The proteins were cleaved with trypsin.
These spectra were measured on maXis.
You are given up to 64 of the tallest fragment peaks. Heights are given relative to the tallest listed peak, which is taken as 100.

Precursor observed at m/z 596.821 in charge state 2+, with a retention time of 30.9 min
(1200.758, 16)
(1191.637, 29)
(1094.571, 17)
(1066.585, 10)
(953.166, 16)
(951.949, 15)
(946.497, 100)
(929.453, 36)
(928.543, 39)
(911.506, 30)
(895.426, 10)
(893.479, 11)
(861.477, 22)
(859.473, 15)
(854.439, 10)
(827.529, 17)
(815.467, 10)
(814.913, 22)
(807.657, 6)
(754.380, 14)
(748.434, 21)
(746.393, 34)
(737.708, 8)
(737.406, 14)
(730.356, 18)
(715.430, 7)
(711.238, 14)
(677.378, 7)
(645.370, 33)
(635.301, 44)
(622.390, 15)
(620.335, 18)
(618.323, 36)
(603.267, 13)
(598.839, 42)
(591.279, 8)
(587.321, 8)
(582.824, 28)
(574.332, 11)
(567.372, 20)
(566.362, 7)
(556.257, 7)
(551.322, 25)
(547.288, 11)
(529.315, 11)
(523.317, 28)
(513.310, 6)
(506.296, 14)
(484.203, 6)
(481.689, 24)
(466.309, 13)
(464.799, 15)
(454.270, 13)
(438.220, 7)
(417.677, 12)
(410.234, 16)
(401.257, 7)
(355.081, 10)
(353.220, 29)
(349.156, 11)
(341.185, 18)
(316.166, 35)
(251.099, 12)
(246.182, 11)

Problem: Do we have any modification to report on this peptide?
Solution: None.

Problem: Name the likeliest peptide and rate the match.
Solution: VFSLQWGEVK
How sure: 0.99

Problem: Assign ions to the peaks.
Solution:
  246.182 y2
  618.323 y5
  746.393 y6
  859.473 y7
  946.497 y8
  547.288 y9(2+)
  316.166 b3-18
  929.453 b8-18